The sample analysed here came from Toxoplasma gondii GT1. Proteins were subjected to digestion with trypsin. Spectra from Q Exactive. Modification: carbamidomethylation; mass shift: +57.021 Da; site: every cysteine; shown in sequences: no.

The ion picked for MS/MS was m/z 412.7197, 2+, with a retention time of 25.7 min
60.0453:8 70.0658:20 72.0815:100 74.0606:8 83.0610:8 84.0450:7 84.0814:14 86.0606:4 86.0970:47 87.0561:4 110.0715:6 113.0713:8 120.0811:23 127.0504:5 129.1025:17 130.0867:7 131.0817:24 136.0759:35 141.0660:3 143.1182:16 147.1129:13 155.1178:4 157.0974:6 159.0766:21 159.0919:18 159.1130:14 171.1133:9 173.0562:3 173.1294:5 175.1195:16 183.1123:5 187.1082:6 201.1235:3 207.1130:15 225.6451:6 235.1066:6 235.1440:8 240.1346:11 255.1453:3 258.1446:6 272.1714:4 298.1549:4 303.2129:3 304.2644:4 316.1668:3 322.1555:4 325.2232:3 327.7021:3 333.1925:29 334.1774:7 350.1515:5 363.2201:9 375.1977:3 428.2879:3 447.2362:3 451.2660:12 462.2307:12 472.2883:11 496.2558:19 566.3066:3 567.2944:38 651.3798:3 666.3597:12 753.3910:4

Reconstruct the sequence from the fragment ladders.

Precursor at m/z 412.7197 and 2+, hence neutral mass 823.425 Da.

y ions: C-terminus first, starting mass water plus a proton (19.018):
y1 147.1129: +128.0951 = K
y2 333.1925: +186.0796 = W
y3 496.2558: +163.0633 = Y
y4 567.2944: +71.0386 = A
y5 666.3597: +99.0653 = V
y6 753.3910: +87.0313 = S
From: last y ion; to: whole peptide (MH+); difference: 71.04 = A

b fragments, read from the N-terminus, starting with one proton (1.007):
b2 159.0766: +158.0693 = possibly A + S, or G + T (order not shown)
b3 258.1446: +99.0680 = V

matched_peptide = ASVAYWK; calculated_mass = 823.423 Da.

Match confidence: confident, 99%
Interpreted peaks: 60.05 (imm S), 72.08 (imm V), 84.08 (imm K-NH3), 129.10 (y(1)-H2O+), 130.09 (y(1)-NH3+), 131.08 (a(2)+), 136.08 (imm Y), 141.07 (b(2)-H2O+), 143.12 (VA-CO internal), 147.11 (y(1)+), 159.08 (b(2)+), 159.09 (imm W), 159.11 (SV-CO internal), 171.11 (VA internal), 187.11 (SV internal), 207.11 (AY-CO internal), 235.11 (AY internal), 240.13 (b(3)-H2O+), 258.14 (b(3)+), 316.17 (y(2)-NH3+), 322.16 (YW-CO internal), 333.19 (y(2)+), 334.18 (VAY internal), 350.15 (YW internal), 496.26 (y(3)+), 567.29 (y(4)+), 666.36 (y(5)+), 753.39 (y(6)+)